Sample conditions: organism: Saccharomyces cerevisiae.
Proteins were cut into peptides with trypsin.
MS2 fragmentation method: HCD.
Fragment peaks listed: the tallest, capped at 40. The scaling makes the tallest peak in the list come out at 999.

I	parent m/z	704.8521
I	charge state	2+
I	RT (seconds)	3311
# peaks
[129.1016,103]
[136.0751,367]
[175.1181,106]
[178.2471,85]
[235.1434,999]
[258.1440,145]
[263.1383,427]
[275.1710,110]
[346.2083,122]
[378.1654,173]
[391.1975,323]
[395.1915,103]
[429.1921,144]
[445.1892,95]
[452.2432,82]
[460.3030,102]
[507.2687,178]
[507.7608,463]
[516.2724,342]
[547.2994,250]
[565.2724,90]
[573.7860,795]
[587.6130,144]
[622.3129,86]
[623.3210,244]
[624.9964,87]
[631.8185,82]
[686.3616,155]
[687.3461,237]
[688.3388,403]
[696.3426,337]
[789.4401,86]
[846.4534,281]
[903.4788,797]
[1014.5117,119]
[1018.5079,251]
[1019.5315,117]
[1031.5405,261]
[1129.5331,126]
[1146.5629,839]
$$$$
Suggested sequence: YVDQGGNKRPGAF
Probability: 0.99
Calculated monoisotopic mass: 1407.6895 Da
Precursor mass error: +0.1 ppm
Matched intensity: 75%
Backbone bonds with an ion: 9 of 12
Observed mass: 1407.690 Da
Peptide ends: one end was not made by the enzyme
Labelled peaks:
ion	m/z
immonium Y	136.0751
a2	235.1434
b2	263.1383
b3	378.1654
y4	391.1975
y9(2+)	452.2432
y10-17(2+)	507.7608
y10(2+)	516.2724
y5	547.2994
y11-17(2+)	565.2724
y11(2+)	573.7860
b12(2+)	622.3129
y12(2+)	623.3210
precursor-17(2+)	696.3426
y7	789.4401
y8	846.4534
y9	903.4788
y10-17	1014.5117
b9	1018.5079
y10	1031.5405
y11-17	1129.5331
y11	1146.5629